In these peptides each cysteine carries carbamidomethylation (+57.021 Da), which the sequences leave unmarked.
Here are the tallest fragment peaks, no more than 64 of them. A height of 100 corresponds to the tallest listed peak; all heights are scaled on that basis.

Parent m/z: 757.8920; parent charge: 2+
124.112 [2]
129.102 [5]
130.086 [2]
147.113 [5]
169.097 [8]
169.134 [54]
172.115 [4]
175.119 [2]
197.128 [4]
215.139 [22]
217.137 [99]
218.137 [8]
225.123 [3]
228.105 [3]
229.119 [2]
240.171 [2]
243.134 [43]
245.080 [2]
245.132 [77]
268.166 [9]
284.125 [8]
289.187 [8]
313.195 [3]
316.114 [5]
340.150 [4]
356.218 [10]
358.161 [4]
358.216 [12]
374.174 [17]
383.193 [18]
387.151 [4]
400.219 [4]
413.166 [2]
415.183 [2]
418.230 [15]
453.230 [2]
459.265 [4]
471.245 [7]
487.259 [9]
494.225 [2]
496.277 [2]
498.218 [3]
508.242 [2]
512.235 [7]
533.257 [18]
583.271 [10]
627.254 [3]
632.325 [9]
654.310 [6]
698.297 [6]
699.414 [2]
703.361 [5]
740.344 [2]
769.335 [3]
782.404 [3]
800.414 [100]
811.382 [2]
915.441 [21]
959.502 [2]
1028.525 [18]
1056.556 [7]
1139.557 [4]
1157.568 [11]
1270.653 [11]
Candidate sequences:
- IMLELDPAVDEAAK	secure, 99%
Theoretical neutral mass: 1513.7698 Da | Error: -0.2 ppm | Bonds covered: 11 of 13 | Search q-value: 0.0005 | Measured neutral mass: 1513.769 Da | Stretches of unproven order: I1-M2
What each peak is:
- 147.113: y1
- 289.187: y3
- 418.230: y4
- 533.257: y5
- 632.325: y6
- 703.361: y7
- 800.414: y8
- 915.441: y9
- 1028.525: y10
- 1157.568: y11
- 1270.653: y12
- 245.132: b2
- 358.216: b3
- 487.259: b4
- 129.102: y1-H2O
- 130.086: y1-NH3
- 400.219: y4-H2O
- 782.404: y8-H2O
- 1139.557: y11-H2O
- 217.137: a2
- 459.265: a4
- 169.097: PA internal
- 215.139: LE-CO internal
- 225.123: LE-H2O internal
- 229.119: LD internal
- 243.134: LE internal
- 268.166: PAV internal
- 284.125: DPA internal
- 316.114: DEA internal
- 340.150: ELD-H2O internal
- 356.218: LEL internal
- 358.161: ELD internal
- 374.174: MLE internal
- 383.193: DPAV internal
- 387.151: DEAA internal
- 415.183: AVDE internal
- 471.245: LELD internal
- 512.235: PAVDE internal
- 583.271: PAVDEA internal

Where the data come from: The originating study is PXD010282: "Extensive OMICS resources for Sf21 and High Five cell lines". Organisms in this study: Spodoptera frugiperda and Trichoplusia ni. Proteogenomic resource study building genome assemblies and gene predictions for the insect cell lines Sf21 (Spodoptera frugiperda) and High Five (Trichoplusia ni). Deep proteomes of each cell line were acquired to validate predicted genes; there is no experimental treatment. Recorded for this sample: strain: Sf21; material: cells; extract: tryptic peptides, high pH reversed-phase prefractionated; method: MaxQuant Andromeda peak list, HCD FTMS. Digestion of the proteins employed trypsin. Fragment m/z values are singly charged equivalents where a charge could be assigned, and as recorded otherwise.